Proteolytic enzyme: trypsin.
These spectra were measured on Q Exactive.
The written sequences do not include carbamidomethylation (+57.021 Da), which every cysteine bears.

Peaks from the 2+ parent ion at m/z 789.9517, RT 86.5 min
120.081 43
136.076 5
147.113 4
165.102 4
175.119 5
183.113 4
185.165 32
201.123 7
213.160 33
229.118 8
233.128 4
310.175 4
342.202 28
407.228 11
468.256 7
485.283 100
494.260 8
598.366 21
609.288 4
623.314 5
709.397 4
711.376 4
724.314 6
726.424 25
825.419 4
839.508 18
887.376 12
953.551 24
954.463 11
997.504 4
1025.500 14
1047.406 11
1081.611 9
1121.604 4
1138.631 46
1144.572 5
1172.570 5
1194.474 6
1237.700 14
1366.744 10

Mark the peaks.
175.119: y(1); 485.283: y(5); 598.366: y(6); 726.424: y(7); 839.508: y(8); 953.551: y(9); 1081.611: y(10); 1138.631: y(11); 1237.700: y(12); 1366.744: y(13); 213.160: b(2); 342.202: b(3); 468.256: y(5)-NH3; 709.397: y(7)-NH3; 1121.604: y(11)-NH3; 185.165: a(2); 201.123: VE-CO internal; 229.118: VE internal

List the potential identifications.
IVEVGQNLQIPGGVR 0.99
Probable co-eluting peptide: ERPQTVGGEAFFCYDDSPYK [z=3] - 147.113: y(1); 310.175: y(2); 407.228: y(3); 494.260: y(4); 609.288: y(5); 711.376: b(6); 724.314: y(6); 825.419: b(8); 887.376: y(7); 954.463: b(9); 1025.500: b(10); 1047.406: y(8); 1172.570: b(11); 1194.474: y(9)